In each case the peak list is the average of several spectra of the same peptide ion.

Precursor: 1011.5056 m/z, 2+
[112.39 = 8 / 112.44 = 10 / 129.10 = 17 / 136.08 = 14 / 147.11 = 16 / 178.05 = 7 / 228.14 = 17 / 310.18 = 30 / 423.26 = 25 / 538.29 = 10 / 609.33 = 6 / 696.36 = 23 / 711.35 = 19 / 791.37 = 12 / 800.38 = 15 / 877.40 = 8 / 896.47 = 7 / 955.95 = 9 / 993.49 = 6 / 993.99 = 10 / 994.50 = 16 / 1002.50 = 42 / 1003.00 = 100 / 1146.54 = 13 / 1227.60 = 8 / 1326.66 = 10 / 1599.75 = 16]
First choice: QWQERGNNLTVSADLYK, very strong, 99%
Elemental formula: C88H136N26O29
Explained intensity: 77%
Bonds covered: 8 of 16
Stretches of unproven order: Q1-L9
What each peak is: 147.11 y_1; 310.18 y_2; 423.26 y_3; 538.29 y_4; 609.33 y_5; 696.36 y_6; 896.47 y_8; 1227.60 b_10; 1326.66 b_11; 1599.75 b_14; 800.38 b_14^2+; 129.10 y_1-H2O; 791.37 b_14-H2O^2+; 1002.50 precursor-H2O^2+; 1003.00 precursor-NH3^2+; 228.14 int NL; 136.08 imm Y

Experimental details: Source organism: Escherichia coli. Fragmentation | HCD.